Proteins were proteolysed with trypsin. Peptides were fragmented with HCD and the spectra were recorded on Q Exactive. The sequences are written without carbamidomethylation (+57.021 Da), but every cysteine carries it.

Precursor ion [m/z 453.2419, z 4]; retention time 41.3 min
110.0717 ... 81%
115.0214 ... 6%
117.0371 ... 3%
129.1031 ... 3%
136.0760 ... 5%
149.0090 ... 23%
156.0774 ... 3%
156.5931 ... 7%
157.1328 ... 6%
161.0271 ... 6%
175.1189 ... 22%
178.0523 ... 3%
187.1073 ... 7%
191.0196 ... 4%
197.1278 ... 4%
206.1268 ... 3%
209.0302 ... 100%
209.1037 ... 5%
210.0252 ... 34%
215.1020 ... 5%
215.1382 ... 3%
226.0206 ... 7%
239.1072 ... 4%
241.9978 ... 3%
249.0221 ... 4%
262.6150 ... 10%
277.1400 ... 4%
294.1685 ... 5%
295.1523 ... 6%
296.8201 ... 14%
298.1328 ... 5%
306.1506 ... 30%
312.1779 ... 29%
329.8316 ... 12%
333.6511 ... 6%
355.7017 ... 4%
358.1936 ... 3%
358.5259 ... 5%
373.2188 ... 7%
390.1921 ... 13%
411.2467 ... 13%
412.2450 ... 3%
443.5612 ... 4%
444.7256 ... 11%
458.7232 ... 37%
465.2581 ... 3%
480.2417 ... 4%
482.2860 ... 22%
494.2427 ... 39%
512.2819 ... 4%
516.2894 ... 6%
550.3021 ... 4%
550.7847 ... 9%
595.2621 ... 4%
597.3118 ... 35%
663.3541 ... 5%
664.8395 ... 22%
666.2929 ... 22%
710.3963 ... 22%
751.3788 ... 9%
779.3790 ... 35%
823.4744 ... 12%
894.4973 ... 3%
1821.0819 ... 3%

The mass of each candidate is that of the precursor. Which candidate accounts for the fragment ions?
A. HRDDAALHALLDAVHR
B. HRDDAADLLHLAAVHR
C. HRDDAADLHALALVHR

A, peptide HRDDAALHALLDAVHR.

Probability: 99%
Peak labels: 110.07 (Imm-H); 156.59 (y2 2+); 175.12 (y1); 206.13 (y3 2+); 209.10 (internal HA); 262.62 (b4 2+); 277.14 (b2-NH3); 294.17 (b2); 295.15 (y2-NH3); 298.13 (b5 2+); 306.15 (b8 3+); 312.18 (y2); 329.83 (b9 3+); 333.65 (b6 2+); 355.70 (y6 2+); 390.19 (b7 2+); 411.25 (y3); 412.25 (y7 2+); 443.56 (b12 3+); 458.72 (b8 2+); 465.26 (y4-NH3); 482.29 (y4); 494.24 (b9 2+); 516.29 (y9 2+); 550.78 (b10 2+); 595.26 (b5); 597.31 (y5); 664.84 (b12 2+); 666.29 (b6); 710.40 (y6); 779.38 (b7); 823.47 (y7)